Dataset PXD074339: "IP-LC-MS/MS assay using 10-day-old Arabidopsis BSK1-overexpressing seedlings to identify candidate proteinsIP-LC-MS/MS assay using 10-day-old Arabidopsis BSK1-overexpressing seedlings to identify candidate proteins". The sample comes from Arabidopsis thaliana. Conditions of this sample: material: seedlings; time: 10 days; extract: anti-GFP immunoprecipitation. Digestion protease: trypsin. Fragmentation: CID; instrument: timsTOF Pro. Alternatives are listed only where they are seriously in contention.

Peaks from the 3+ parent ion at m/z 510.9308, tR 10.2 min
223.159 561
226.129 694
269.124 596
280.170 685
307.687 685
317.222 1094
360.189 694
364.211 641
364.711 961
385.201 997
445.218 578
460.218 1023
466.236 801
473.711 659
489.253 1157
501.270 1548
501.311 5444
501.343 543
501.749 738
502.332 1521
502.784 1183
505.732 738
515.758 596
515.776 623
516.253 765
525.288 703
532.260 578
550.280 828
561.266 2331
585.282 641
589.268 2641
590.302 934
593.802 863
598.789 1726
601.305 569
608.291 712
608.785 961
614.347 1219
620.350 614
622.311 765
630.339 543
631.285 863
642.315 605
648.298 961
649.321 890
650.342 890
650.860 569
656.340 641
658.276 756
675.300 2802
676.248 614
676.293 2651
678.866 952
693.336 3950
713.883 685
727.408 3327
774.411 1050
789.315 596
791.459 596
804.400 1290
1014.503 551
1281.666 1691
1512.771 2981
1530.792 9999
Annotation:
317.222: y3
364.211: y7^2+
460.218: b4
501.311: y5
515.758: b9^2+
561.266: a5
589.268: b5
598.789: b11-18^2+
630.339: y6
648.298: a6
658.276: b6-18
676.293: b6
678.866: y12^2+
713.883: y13-17^2+
727.408: y7
804.400: b7
1530.792: p
Likeliest peptide: SSREESKPEPSLGK
ID confidence: very high
Alternatives: n/a
Modified residues: none | Theoretical neutral mass: 1529.7686 Da | Share of listed intensity explained: 45%